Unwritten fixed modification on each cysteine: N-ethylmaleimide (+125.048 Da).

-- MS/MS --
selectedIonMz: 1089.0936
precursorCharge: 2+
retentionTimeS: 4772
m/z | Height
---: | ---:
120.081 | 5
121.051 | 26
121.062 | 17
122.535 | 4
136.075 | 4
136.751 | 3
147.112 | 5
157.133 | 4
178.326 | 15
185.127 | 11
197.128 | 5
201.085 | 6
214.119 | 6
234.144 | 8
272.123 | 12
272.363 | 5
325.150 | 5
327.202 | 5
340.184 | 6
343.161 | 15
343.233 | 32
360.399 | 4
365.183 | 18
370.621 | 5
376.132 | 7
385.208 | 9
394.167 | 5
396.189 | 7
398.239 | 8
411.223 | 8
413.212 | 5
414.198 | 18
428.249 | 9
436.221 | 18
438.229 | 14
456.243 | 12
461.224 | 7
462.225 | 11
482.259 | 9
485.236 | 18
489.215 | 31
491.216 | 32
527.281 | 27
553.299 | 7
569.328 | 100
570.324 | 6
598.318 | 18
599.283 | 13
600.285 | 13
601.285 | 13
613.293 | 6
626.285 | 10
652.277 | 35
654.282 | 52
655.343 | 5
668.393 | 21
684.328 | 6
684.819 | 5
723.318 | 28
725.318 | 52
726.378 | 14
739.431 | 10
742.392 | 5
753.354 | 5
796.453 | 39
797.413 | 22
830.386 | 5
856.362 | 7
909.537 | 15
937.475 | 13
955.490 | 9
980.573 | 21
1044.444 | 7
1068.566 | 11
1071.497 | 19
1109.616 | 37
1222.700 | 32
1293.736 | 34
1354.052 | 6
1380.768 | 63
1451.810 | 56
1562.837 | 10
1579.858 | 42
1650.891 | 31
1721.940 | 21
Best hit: IAEAAAAQASALEALGAVPEPVK (very high, 99%)
Elemental formula: C96H161N25O32 | Theoretical neutral mass: 2176.1739 Da | Mass error: -0.6 ppm | Backbone bonds with an ion: 18 of 22 | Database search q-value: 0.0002 | Neutral mass: 2176.173 Da | Stretches of unproven order: I1-A2, E3-A4, P19-E20, P21-V22
Labelled peaks:
y1: 147.112
a2: 157.133
b2: 185.127
internal VP: 197.128
internal AE: 201.085
internal AAA: 214.119
internal AEA: 272.123
internal AEAA: 343.161
y3: 343.233
b4: 385.208
a5: 428.249
b5-H2O: 438.229
b5: 456.243
b6: 527.281
y5: 569.328
a7: 570.324
b7: 598.318
y6: 668.393
b8: 726.378
y7: 739.431
y8: 796.453
b9: 797.413
y9: 909.537
b11-H2O: 937.475
b11: 955.490
y10: 980.573
b12: 1068.566
y11: 1109.616
y12: 1222.700
y13: 1293.736
y14: 1380.768
y15: 1451.810
y16-NH3: 1562.837
y16: 1579.858
y17: 1650.891
y18: 1721.940

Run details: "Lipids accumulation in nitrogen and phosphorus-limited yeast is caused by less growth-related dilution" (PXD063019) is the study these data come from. The study covers Yarrowia lipolytica and Rhodotorula toruloides. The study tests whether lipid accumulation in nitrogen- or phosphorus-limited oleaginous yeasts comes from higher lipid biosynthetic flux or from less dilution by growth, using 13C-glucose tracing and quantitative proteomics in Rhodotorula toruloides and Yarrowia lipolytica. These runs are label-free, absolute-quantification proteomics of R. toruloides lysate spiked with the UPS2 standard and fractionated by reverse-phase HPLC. Sample conditions: strain: IFO0880; material: cells; method: label-free data-dependent acquisition, Orbitrap Fusion Lumos. The proteins underwent trypsin digestion. Fragmentation method: HCD.